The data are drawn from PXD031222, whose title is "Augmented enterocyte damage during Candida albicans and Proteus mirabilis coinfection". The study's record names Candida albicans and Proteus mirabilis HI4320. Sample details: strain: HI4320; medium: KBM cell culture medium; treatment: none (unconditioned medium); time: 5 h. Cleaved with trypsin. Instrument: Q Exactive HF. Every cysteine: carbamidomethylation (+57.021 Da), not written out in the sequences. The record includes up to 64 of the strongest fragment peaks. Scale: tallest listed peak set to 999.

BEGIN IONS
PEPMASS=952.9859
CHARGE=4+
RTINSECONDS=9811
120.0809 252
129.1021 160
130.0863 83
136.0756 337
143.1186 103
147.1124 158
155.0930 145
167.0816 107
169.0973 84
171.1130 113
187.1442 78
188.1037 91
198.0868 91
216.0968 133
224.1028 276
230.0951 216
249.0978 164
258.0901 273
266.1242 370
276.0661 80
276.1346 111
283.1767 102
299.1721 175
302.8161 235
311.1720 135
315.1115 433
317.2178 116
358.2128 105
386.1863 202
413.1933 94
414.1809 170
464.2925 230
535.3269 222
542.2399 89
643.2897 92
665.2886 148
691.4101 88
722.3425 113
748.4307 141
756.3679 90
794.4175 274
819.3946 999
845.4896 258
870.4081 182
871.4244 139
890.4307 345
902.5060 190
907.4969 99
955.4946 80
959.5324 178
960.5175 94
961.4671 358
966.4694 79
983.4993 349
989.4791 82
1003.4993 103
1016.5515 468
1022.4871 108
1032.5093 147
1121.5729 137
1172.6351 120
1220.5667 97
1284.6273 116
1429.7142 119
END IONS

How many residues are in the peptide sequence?
Number of residues: 36.

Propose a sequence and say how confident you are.
HQFETLNIPVDSEHPLFVYLPCGVGGGPGGVAFGLK (confidence 0.99)

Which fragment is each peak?
120.0809	imm(F)
129.1021	y1-H2O
130.0863	y1-NH3
136.0756	imm(Y)
147.1124	y1
249.0978	b2-NH3
266.1242	b2
276.1346	internal AFG
311.1720	internal PGGV
315.1115	internal PCG
317.2178	y3
358.2128	internal PLF
413.1933	b3
414.1809	internal PCGV
464.2925	y4
535.3269	y5
542.2399	b4
643.2897	b5
665.2886	internal PVDSEH
691.4101	y7
748.4307	y8
756.3679	b6
845.4896	y9
870.4081	b7
902.5060	y10
955.4946	a8
959.5324	y11
966.4694	b8-NH3
983.4993	b8
1016.5515	y12
1172.6351	y14
1429.7142	y16
Probably mixed in: GNPTVEAEVHLEGGFVGMAAAPSGASTGSR, 3+, precursor 952.79. Ions: y8 722.3425, y9 819.3946, y10 890.4307, y11 961.4671, y12 1032.5093, y14 1220.5667